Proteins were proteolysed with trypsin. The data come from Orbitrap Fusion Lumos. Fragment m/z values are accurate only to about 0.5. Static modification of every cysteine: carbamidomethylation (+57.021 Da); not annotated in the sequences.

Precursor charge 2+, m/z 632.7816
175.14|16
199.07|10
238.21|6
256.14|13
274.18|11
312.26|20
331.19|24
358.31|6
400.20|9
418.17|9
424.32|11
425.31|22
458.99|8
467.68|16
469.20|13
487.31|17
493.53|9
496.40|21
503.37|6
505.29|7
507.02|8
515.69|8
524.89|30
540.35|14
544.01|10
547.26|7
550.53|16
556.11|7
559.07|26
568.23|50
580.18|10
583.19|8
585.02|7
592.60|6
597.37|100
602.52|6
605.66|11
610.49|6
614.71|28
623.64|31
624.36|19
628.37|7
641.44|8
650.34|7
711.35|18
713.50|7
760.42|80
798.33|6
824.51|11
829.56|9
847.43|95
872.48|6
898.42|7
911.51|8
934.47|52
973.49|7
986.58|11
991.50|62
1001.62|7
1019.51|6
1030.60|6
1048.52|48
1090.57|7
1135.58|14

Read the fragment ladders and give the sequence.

The precursor, m/z 632.7816 with charge state 2+, has neutral mass 1263.549 Da.

y ions, from the C-terminus, starting at water plus a proton (19.018):
y1 175.14: +156.12 = R
y2 312.26: +137.12 = H
y3 425.31: +113.05 = L/I
y4 540.35: +115.04 = D
y5 597.37: +57.02 = G
y6 760.42: +163.05 = Y
y7 847.43: +87.01 = S
y8 934.47: +87.04 = S
y9 991.50: +57.03 = G
y10 1048.52: +57.02 = G
y11 1135.58: +87.06 = S
From the final y ion to the whole peptide (MH+): 128.98 = maybe E

With a proton (1.007) as the starting point, the b ladder from the N-terminus reads:
b 274.18: +273.17 = a gap that could be C(+57.02) + L/I, or S + W
b 331.19: +57.01 = G
b 418.17: +86.98 = S
b 505.29: +87.12 = S
b 1090.57: +585.28 = a gap that this step does not resolve
Delta mass, final b ion to full peptide (MH+ minus water): 155.98 = R

Together the steps give [128.98 Da]SGGSSYGDLHR, with each open stretch written as its mass. I and L are not distinguished.

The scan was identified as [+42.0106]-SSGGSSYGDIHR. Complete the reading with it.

128.98: [+42.0106]-S, 129.043 by calculation
The whole peptide comes to 1263.548 Da, against 1263.549 measured.

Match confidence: confident
Assigned peaks: 175.14 y1, 312.26 y2, 425.31 y3, 540.35 y4, 597.37 y5, 760.42 y6, 847.43 y7, 424.32 y7++, 934.47 y8, 467.68 y8++, 991.50 y9, 496.40 y9++, 1048.52 y10, 524.89 y10++, 1135.58 y11, 568.23 y11++, 274.18 b3, 331.19 b4, 418.17 b5, 505.29 b6, 1090.57 b11, 973.49 y9-H2O, 1030.60 y10-H2O, 199.07 b2-H2O, 256.14 b3-H2O, 400.20 b5-H2O, 650.34 b7-H2O, 487.31 b6-H2O or y9-H2O++, 623.64 precursor-H2O++